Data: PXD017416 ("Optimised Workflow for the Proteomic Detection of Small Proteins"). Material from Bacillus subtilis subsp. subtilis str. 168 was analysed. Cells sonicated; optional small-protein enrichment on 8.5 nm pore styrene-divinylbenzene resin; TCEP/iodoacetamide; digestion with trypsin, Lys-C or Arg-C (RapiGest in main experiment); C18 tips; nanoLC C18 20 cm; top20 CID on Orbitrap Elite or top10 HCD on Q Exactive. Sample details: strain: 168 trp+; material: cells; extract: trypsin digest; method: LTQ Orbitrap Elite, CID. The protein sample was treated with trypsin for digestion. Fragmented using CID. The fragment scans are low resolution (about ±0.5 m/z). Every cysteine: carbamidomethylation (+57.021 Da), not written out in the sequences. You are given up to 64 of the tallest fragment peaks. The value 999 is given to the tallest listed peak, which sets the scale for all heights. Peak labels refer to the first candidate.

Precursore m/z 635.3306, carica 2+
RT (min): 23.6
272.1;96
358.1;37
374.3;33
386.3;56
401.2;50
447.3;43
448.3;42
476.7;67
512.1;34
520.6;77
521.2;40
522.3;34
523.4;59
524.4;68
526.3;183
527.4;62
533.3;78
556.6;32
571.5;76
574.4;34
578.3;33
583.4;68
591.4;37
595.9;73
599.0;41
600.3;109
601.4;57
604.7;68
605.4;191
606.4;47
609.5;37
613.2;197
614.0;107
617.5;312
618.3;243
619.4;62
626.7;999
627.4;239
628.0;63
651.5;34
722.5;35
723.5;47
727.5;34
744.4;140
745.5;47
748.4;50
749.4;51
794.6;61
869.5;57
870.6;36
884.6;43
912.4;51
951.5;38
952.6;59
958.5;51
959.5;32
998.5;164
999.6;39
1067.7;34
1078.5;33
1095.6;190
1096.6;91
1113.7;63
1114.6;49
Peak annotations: 526.3: y(4), 869.5: y(7) +TIE, 998.5: y(8) +E, 1113.7: y(9) +D, 272.1: b(2) +RD, 401.2: b(3) +E, 744.4: b(6) +TIE, 958.5: b(8) +LT, 1095.6: b(9) +H, 1078.5: b(9)-NH3, 626.7: precursor-H2O(2+), 527.4: y(4)+i, 745.5: b(6)+i, 870.6: y(7)+i, 959.5: b(8)+i, 999.6: y(8)+i, 1096.6: b(9)+i, 1114.6: y(9)+i
Putative peptide: RDETIELTHR [99%]
Modifications: none | Calculated monoisotopic mass: 1268.6473 Da | Matched intensity: 42% | From protein: Transcriptional regulatory protein WalR (walR, P37478) | Protein positions: 152-161